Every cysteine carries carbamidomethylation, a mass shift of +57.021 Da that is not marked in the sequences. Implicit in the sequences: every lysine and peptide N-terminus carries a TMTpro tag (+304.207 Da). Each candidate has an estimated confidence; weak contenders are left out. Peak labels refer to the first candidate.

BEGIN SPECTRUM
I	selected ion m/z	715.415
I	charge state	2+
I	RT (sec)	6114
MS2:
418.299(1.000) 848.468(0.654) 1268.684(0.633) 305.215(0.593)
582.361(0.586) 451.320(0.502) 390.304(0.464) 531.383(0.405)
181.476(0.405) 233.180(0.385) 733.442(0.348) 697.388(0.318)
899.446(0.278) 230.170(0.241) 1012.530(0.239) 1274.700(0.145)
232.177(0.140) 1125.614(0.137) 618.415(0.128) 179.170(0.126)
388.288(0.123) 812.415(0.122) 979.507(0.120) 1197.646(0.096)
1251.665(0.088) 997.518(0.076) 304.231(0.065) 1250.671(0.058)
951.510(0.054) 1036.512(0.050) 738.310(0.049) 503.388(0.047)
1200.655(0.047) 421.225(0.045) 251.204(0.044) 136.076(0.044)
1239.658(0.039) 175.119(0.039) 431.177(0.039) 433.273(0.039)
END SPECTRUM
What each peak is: y1 at 451.32, y2 at 582.36, y3 at 697.39, y4 at 812.42, y5 at 899.45, y6 at 1012.53, b1 at 418.30, b2 at 531.38, b3 at 618.42, b4 at 733.44, b5 at 848.47, b6 at 979.51, a1 at 390.30, a2 at 503.39, a6 at 951.51, internal-LSDD at 431.18, tag ion at 305.22
Candidate sequences:
  LLSDDMK 99%
Chemical formula: C50[13C]14H110N10[15N]4O19S
Calculated mass: 1428.8143 Da
Explained intensity: 65%
Bond coverage: 6 of 6
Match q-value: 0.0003
Neutral mass: 1428.815 Da
Order not fixed by the main ion series: none

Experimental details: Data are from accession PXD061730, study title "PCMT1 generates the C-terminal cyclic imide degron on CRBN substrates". Species in the dataset: Homo sapiens and Mus musculus. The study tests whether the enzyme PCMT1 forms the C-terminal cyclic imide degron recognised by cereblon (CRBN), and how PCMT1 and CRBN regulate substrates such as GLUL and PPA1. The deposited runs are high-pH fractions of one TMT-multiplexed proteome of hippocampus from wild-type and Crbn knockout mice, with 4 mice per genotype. Recorded for this sample: run type: fraction series; material: hippocampus; tmt channels: wild type and Crbn knockout mice (4 each); fraction: 7. Cleavage enzyme: trypsin. The mass spectrometer used was Orbitrap Eclipse, with HCD as the fragmentation method.